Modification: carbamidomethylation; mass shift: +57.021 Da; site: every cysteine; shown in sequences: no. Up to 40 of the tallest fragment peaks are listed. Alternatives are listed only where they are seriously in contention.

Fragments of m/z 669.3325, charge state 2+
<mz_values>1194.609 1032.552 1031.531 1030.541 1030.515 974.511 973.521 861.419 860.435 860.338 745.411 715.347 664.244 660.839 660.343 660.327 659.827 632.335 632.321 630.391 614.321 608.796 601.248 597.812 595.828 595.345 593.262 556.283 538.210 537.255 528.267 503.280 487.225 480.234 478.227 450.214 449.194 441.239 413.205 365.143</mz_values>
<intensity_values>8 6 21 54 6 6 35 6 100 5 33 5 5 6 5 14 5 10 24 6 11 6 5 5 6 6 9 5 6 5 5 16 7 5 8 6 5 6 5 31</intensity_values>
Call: SGYGLDLENELK (confident)
Chemical formula: C58H92N14O22
Theoretical neutral mass: 1336.6511 Da
Error: -0.5 ppm
Cleavages seen: 6 of 11
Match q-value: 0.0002
Species: Candidatus Lokiarchaeum
Neutral mass: 1336.650 Da
Stretches of unproven order: S1-Y3, N9-K12
Peak identities: 365.14 (b4) | 478.23 (b5) | 503.28 (y4) | 593.26 (b6) | 614.32 (y5-H2O) | 632.32 (y5) | 660.33 (precursor-H2O^2) | 745.41 (y6) | 860.44 (y7) | 973.52 (y8) | 1030.54 (y9)

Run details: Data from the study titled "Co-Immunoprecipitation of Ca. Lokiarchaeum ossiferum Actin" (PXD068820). Species: Candidatus Lokiarchaeum ossiferum. Conditions of this sample: material: formaldehyde-crosslinked cell lysate; treatment: IgG beads (control); extract: immunoprecipitation, on-bead digest. Proteolysis was carried out with trypsin. Instrument: timsTOF HT.